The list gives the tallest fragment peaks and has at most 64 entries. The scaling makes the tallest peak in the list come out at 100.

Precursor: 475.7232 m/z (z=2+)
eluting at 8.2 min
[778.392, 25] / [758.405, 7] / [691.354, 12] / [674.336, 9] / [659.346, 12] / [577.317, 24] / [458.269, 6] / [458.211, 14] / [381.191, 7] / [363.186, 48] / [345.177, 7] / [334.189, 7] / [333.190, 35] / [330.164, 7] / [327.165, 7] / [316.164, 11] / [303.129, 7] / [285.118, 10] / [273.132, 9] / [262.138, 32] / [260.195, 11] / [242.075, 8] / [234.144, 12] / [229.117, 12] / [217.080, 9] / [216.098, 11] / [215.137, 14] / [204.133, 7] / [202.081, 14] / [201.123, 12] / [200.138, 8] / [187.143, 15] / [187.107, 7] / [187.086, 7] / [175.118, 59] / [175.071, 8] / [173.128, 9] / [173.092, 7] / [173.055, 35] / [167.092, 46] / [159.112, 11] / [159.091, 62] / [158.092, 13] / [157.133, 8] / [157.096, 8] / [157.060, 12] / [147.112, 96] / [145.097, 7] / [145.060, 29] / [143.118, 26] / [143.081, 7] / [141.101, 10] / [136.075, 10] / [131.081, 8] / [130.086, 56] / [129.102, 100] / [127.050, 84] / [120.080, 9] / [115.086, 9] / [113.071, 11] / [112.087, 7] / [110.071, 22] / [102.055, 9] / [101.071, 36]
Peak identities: 147.112 y1; 262.138 y2; 363.186 y3; 577.317 y5; 691.354 y6; 778.392 y7; 173.055 b2; 129.102 y1-H2O; 130.086 y1-NH3; 345.177 y3-H2O; 674.336 y6-NH3; 242.075 b3-H2O; 145.060 a2; 285.118 int. SNT-H2O; 303.129 int. SNT; 330.164 int. LTD
Candidate sequences: {"GDSNTLTDK": 0.99}
Modifications: none | Formula: C37H63N11O18 | Monoisotopic mass: 949.4353 Da | Share of listed intensity explained: 40% | Bond coverage: 6 of 8 | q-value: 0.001 | Neutral mass: 949.432 Da

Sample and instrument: The digesting enzyme was trypsin. Instrument = Q Exactive HF; fragmentation = HCD.